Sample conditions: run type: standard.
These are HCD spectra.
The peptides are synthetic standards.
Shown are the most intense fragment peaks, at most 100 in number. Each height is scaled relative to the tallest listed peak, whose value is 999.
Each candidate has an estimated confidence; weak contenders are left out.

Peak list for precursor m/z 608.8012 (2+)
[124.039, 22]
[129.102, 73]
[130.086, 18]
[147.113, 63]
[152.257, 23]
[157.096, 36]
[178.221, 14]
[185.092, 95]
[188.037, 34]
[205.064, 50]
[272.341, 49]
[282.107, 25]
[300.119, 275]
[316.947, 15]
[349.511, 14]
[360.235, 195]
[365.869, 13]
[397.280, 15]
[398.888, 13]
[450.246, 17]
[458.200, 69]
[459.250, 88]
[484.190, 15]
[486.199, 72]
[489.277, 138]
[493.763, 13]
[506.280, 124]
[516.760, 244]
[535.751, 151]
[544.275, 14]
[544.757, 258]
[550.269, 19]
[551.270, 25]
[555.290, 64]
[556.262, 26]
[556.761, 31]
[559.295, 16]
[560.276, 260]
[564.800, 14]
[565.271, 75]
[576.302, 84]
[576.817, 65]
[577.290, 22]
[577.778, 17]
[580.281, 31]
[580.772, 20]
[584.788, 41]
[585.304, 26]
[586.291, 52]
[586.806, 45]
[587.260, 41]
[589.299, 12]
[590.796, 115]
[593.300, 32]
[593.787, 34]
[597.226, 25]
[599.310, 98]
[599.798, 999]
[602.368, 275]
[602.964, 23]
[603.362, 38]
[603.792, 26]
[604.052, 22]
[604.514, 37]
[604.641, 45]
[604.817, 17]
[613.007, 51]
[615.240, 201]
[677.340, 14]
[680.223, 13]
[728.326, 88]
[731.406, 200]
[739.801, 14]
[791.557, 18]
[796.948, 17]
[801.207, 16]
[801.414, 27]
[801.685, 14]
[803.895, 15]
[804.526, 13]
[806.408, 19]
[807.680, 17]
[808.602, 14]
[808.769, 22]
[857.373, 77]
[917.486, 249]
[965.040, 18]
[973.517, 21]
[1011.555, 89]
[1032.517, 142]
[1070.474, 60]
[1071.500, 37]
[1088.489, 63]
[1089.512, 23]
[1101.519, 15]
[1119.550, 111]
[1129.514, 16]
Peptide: PSDWELEGRK (99%)
Modified residues: none
Error: -0.5 ppm
Intensity explained: 62%
Bond coverage: 8 of 9
Residues the ladder does not order: G8-R9
Peak identities: p-18^2 at 599.798; y5 at 602.368; b3 at 300.119; y9^2 at 560.276; y7 at 917.486; y8^2 at 516.760; b5 at 615.240; y6 at 731.406; y3 at 360.235; b9^2 at 535.751; y8 at 1032.517; y4 at 489.277; y9 at 1119.550; b2 at 185.092; b6 at 728.326; y7^2 at 459.250; b7 at 857.373; y1-18 at 129.102; b4 at 486.199; y1 at 147.113; a2 at 157.096; b3-18 at 282.107; y9-18^2 at 551.270; b5-18 at 597.226; y1-17 at 130.086; y7-18^2 at 450.246; y9-18 at 1101.519